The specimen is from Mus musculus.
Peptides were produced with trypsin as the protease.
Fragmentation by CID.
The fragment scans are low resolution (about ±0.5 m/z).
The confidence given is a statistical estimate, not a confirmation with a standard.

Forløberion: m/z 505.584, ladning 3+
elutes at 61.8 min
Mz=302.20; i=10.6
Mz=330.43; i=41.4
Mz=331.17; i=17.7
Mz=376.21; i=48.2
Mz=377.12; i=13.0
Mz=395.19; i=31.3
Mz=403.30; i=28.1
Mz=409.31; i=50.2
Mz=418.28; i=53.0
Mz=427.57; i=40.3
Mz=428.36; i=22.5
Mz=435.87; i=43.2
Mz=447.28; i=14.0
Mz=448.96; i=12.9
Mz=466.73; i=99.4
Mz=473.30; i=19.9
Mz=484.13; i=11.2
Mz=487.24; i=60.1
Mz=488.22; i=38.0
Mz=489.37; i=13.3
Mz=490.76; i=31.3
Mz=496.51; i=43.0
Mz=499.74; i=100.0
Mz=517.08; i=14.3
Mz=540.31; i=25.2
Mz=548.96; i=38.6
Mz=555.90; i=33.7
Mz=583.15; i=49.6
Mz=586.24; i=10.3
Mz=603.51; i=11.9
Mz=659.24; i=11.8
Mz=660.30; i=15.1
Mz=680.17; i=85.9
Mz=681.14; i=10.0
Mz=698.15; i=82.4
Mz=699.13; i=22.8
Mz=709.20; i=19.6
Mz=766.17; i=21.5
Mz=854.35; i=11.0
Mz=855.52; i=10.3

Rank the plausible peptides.
[TMT6plex]-WTYHDFFNR (98%)

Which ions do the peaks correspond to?
mz,ion
409.31,b(4)(2+)
418.28,y(6)(2+)
435.87,y(3)
466.73,b(5)(2+)
517.08,b(2)
540.31,b(6)(2+)
583.15,y(4)
680.17,b(3)
681.14,b(3) isotope
698.15,y(5)
699.13,y(5) isotope

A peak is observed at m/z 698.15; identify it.
m/z: 698.15 | Ion: y(5) | Description: the last 5 residues (DFFNR), charge 1+

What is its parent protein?
Unconventional myosin-Vb (Myo5b, P21271), residues 699 to 707.

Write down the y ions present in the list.
y3, y4, y5 and y6.

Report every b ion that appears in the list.
b2, b3, b4, b5 and b6.